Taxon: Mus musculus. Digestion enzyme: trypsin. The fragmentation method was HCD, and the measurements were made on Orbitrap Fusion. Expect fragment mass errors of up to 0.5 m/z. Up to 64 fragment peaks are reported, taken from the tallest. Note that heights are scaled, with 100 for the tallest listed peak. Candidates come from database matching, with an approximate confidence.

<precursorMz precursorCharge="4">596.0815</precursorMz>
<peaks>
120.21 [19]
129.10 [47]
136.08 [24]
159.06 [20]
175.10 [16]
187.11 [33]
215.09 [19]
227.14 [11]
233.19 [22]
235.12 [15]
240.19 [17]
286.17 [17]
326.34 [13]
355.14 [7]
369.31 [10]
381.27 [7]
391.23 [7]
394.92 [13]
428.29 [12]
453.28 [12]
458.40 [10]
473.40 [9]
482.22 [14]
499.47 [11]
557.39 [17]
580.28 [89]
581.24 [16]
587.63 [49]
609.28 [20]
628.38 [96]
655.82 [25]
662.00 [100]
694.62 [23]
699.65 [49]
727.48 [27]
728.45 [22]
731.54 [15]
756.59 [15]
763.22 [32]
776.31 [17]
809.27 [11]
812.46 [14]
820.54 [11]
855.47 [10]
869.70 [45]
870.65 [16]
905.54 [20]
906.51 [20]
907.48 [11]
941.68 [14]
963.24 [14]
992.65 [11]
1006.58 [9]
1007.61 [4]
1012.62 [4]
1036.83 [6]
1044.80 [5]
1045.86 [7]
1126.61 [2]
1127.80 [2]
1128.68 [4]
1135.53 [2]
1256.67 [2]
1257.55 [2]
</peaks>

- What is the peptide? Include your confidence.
  EGVLTGSPEQKEEAAKGLGLVIR
Reliability: almost certain, 99%

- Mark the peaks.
  159.06 -> a2; 175.10 -> y1; 187.11 -> b2; 286.17 -> b3; 369.31 -> y3-H2O; 381.27 -> b4-H2O; 428.29 -> y8(2+); 482.22 -> b5-H2O or y4-H2O; 499.47 -> y10(2+); 557.39 -> y5; 580.28 -> y16(3+); 609.28 -> y17(3+) or b18(3+); 662.00 -> y19(3+); 699.65 -> y20(3+); 727.48 -> y7; 756.59 -> y14(2+); 855.47 -> y8; 869.70 -> y16(2+); 941.68 -> y18(2+) or b19(2+); 1126.61 -> b11

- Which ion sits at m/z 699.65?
  You are looking at y20(3+) at m/z 699.65, which corresponds to the last 20 residues (LTGSPEQKEEAAKGLGLVIR), charge 3+.

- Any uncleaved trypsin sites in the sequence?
  2 missed, following K11 and K16.

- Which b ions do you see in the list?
  b2, b3 and b11.